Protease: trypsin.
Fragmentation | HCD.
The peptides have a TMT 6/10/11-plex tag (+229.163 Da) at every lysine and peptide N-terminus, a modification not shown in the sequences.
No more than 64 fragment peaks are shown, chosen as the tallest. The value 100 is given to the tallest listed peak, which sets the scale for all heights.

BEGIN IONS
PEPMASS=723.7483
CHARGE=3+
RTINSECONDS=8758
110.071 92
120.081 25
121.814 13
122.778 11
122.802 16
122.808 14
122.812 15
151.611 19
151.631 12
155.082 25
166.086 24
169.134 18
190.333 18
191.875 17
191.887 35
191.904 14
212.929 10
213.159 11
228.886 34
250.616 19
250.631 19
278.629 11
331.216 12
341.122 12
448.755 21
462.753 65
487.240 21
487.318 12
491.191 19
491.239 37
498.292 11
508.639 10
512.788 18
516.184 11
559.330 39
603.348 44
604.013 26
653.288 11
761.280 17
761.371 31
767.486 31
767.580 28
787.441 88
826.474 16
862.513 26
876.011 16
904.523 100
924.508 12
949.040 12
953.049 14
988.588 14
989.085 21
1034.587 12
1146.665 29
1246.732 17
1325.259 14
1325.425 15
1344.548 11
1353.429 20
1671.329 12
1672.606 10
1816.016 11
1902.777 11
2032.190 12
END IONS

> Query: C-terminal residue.
Phenylalanine, i.e. F.

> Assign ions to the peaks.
{"imm(H)": 110.071, "imm(F)": 120.081, "y1": 166.086, "b1": 331.216, "b6++": 462.753, "b3": 559.330, "b5": 787.441, "b12++": 826.474, "b13++": 876.011, "b14++": 904.523, "b6": 924.508, "b15++": 953.049, "y10": 1146.665}

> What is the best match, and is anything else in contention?
TLDLDHVLVRPYVGPVF, probability 99%

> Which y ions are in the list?
y1 and y10.